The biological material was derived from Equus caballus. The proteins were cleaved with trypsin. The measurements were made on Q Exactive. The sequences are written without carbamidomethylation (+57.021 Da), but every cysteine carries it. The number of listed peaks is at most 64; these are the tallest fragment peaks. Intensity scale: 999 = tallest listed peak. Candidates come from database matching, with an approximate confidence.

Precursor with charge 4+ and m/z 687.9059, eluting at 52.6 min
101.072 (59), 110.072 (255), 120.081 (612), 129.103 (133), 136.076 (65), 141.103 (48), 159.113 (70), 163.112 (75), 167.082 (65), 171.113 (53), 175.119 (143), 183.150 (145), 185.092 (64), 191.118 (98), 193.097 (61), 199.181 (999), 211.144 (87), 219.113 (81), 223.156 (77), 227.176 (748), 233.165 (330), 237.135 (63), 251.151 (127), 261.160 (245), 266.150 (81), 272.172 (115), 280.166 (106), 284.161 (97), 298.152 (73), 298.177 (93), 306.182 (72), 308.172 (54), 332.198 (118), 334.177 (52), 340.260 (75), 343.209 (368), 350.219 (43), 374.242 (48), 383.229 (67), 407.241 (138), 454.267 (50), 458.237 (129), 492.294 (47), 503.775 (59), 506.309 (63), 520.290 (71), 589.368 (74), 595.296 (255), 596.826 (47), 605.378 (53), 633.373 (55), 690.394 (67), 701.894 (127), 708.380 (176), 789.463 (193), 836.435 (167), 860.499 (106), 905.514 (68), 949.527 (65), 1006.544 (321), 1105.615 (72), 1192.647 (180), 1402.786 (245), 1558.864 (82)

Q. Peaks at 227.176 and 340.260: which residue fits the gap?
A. Peak-to-peak difference 113.084; matches leucine or isoleucine (L/I), residue mass 113.084.

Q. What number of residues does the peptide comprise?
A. It contains 26 residues.

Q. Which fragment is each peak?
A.
a2 199.181
b2 227.176
immonium F 120.081
y3 343.209
internal LF-28 233.165
y9 1006.544
y5 595.296
immonium H 110.072
internal LF 261.160
y13 1402.786
y11 1192.647
y6 708.380
y7 836.435
internal PL-28 183.150
y1 175.119
internal VHLG 407.241
y4 458.237
internal HL 251.151
y13^2 701.894
internal LFA 332.198
y2 272.172
internal PLS-18 280.166
internal FA-28 191.118
internal PSV 284.161
internal PLS 298.177
internal PL 211.144
y15 1558.864
internal PSV-18 266.150
internal FA 219.113
internal HL-28 223.156
b3 340.260
y5^2 298.152
y10 1105.615
internal PSVVH 520.290
internal PSVV 383.229
internal PS-18 167.082
y8 949.527
internal PS 185.092
internal VH 237.135
immonium Q 101.072
y9^2 503.775
internal PSVVHL 633.373
internal HLG 308.172
internal LG 171.113
internal PLSVG 454.267
internal LLF 374.242
internal LQLH 492.294
y11^2 596.826
internal VHL 350.219

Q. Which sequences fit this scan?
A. LLLFAPSVVHLGVPLSVGLQLHDAPR
Assignment confidence: firm